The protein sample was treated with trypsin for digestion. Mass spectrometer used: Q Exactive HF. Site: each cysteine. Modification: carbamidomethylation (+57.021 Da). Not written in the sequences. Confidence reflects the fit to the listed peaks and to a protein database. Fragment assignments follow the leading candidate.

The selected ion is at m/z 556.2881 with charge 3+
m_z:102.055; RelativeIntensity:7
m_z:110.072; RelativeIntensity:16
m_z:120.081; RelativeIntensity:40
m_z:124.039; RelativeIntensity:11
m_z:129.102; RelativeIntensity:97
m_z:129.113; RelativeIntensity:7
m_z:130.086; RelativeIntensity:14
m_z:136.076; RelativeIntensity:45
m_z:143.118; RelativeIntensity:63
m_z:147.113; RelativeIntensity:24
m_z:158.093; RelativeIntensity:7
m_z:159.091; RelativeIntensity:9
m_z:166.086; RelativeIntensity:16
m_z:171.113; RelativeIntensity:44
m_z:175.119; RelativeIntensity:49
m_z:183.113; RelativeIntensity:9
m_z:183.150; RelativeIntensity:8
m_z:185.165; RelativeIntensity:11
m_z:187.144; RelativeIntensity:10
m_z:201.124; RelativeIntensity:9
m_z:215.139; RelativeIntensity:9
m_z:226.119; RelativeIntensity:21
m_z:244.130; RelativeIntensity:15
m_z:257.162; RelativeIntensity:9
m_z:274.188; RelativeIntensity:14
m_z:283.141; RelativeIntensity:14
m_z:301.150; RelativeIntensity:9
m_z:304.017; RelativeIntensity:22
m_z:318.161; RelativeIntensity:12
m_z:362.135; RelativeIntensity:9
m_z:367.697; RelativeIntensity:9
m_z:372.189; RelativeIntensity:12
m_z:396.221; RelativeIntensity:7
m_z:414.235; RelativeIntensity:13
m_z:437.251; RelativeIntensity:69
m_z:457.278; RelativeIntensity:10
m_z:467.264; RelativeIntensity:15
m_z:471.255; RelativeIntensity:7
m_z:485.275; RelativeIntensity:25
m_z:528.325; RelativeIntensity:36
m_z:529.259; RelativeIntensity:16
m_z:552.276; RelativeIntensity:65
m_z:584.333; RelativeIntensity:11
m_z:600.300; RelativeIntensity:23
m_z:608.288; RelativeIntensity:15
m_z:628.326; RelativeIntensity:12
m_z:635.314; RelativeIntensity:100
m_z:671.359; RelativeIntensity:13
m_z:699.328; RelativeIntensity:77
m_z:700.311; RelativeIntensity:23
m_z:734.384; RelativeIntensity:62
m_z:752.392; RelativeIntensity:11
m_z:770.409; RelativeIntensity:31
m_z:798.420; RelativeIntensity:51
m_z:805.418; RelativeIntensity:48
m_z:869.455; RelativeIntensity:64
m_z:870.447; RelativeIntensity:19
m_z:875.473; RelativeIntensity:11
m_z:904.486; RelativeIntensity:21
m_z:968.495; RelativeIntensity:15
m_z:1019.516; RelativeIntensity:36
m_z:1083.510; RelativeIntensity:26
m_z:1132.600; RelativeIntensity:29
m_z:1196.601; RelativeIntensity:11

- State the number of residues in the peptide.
  A total of 15 residues.

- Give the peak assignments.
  {"129.11": "imm R", "136.08": "imm Y", "143.12": "a2", "158.09": "y1-NH3", "171.11": "b2", "175.12": "y1", "257.16": "y2-NH3", "274.19": "y2", "301.15": "int(GDK)", "362.14": "int(VM(ox)D)", "372.19": "int(AGDK)", "414.24": "int(GDKL)", "437.25": "y3", "471.26": "b5", "552.28": "y4", "584.33": "b6", "635.31": "y5-CH4SO", "734.38": "y6-CH4SO", "805.42": "y7-CH4SO", "904.49": "y8-CH4SO", "968.50": "y8", "1019.52": "y9-CH4SO", "1083.51": "y9", "1132.60": "y10-CH4SO", "1196.60": "y10"}

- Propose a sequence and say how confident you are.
  VAGDKLDVAVM(ox)DYVR, secure

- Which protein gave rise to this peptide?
  Cell shape-determining protein MreB (mreB, A0AAI8MQJ2), residues 188 to 202.

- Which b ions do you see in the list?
  b2, b5 and b6.